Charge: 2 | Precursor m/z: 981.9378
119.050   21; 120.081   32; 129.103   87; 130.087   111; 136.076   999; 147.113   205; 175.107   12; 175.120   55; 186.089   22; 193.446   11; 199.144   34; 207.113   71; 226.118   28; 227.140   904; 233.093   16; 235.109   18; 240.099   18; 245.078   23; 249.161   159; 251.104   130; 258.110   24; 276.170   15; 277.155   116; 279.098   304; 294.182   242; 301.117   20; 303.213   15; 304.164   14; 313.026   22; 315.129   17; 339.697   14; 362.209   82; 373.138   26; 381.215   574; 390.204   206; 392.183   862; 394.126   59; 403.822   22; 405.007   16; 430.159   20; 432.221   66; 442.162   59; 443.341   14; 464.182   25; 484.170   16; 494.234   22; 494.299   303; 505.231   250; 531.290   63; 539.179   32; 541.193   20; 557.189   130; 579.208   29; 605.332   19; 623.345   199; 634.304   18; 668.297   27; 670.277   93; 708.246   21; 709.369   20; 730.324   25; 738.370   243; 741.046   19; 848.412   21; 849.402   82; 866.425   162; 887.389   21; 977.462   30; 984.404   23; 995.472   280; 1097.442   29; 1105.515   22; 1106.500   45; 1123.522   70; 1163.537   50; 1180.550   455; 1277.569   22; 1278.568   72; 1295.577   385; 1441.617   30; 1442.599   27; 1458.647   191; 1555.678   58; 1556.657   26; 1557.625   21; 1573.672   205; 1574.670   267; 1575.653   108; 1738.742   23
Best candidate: [Acetyl]-ALYDYDGQEQDELSFK, probability 99%
Chemical formula: C87H123N19O33; Monoisotopic mass: 1961.8531 Da; Cleavages seen: 14 of 15; From protein: Protein kinase C and casein kinase substrate in neurons protein 1 (PACSIN1, Q9BY11); Taxon: Homo sapiens
Annotation: 120.081 imm(F), 129.103 y1-18, 130.087 y1-17, 136.076 imm(Y), 147.113 y1, 186.089 internal-GQ, 199.144 a2, 207.113 internal-SF-28, 227.140 b2, 235.109 internal-SF, 240.099 internal-QE-18, 245.078 internal-DE, 251.104 internal-YD-28, 258.110 internal-QE, 276.170 y2-18, 277.155 y2-17, 279.098 internal-YD, 294.182 y2, 301.117 internal-DGQ, 315.129 internal-GQE, 362.209 a3, 373.138 internal-EQD, 381.215 y3, 390.204 b3, 392.183 internal-LYD, 394.126 internal-DYD, 430.159 internal-DGQE, 442.162 internal-YDY, 464.182 internal-YDGQ, 494.299 y4, 505.231 b4, 557.189 internal-YDYD, 605.332 y5-18, 623.345 y5, 668.297 b5, 738.370 y6, 848.412 y7-18, 849.402 y7-17, 866.425 y7, 977.462 y8-18, 995.472 y8, 1097.442 b9, 1105.515 y9-18, 1106.500 y9-17, 1123.522 y9, 1163.537 y10-17, 1180.550 y10, 1277.569 y11-18, 1295.577 y11, 1441.617 y12-17, 1458.647 y12, 1556.657 y13-17, 1573.672 y13, 1574.670 y13 13C

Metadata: The sample analysed here came from Homo sapiens. Proteolysis was carried out with trypsin. For these spectra the fragmentation method was HCD.